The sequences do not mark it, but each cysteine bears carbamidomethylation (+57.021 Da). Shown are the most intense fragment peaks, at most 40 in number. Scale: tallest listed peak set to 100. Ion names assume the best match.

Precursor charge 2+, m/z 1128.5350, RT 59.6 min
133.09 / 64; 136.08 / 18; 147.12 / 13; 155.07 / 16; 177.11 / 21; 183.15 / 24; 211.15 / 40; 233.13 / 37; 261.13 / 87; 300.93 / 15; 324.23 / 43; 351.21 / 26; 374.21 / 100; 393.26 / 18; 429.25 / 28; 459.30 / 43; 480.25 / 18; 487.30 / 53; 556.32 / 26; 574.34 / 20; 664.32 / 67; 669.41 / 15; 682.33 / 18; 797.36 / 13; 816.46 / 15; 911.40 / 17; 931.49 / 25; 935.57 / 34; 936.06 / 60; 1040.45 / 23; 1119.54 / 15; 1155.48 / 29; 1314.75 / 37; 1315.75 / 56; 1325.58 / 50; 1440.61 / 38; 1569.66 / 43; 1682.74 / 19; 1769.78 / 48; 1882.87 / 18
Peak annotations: 136.08 = Imm-Y, 147.12 = y1, 183.15 = internal PI-CO, 211.15 = internal PI, 233.13 = a2, 261.13 = b2, 324.23 = internal PII, 351.21 = y3, 374.21 = b3, 459.30 = a4, 480.25 = y4, 487.30 = b4, 556.32 = b5-H2O, 574.34 = b5, 664.32 = y5-H2O, 669.41 = b6-H2O, 682.33 = y5, 797.36 = y6, 816.46 = b7, 911.40 = y7, 931.49 = b8, 1040.45 = y8, 1119.54 = prec-H2O++, 1155.48 = y9, 1325.58 = y11, 1440.61 = y12, 1569.66 = y13, 1682.74 = y14, 1769.78 = y15, 1882.87 = y16
Possible peptides:
1. YPIISIEDGLDENDW[Oxidation]EGFK (75%)

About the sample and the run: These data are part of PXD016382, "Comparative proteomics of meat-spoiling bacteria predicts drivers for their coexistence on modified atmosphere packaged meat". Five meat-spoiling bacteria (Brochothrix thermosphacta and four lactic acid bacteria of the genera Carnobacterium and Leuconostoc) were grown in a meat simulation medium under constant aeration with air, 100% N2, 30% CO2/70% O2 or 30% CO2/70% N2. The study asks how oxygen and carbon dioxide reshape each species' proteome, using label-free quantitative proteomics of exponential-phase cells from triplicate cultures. Experimental condition: material: bacterial cells; medium: meat simulation medium; time: exponential growth phase. Protein digestion was performed with trypsin. Mass spectrometer: Q Exactive HF-X. Fragmentation method: HCD.